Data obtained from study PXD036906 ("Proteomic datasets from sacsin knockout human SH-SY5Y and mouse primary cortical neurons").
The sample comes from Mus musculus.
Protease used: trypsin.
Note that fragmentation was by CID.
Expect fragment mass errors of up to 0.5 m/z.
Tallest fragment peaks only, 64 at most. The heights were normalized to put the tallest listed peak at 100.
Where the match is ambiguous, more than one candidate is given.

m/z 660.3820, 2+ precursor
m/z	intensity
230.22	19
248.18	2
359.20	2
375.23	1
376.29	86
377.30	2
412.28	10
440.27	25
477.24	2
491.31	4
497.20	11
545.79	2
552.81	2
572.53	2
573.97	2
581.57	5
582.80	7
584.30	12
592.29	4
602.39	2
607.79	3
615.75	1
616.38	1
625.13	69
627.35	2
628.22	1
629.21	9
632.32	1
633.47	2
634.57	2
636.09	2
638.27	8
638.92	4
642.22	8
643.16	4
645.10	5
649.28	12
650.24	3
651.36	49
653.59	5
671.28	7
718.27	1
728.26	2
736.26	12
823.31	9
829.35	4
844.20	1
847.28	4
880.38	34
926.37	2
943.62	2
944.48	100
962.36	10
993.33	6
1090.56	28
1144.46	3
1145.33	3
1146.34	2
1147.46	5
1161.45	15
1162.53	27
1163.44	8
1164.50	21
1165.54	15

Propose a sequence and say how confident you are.
[+229.1629]-PLGSSGTDK[+229.1629]
Probability correct: 0.99

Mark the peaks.
944.48 (b(8)), 376.29 (y(1)), 651.36 (parent-H2O(2+)), 880.38 (y(7)), 440.27 (b(2)), 584.30 (b(4)), 736.26 (y(5)), 649.28 (y(4)), 497.20 (b(3)), 412.28 (a(2) or y(6)(2+)), 823.31 (y(6)), 671.28 (b(5)), 993.33 (y(8)), 829.35 (b(7)), 491.31 (y(2)), 592.29 (y(3)), 650.24 (y(4) 13C), 728.26 (b(6)), 377.30 (y(1) 13C), 359.20 (y(1)-NH3), 926.37 (b(8)-H2O), 718.27 (y(5)-H2O)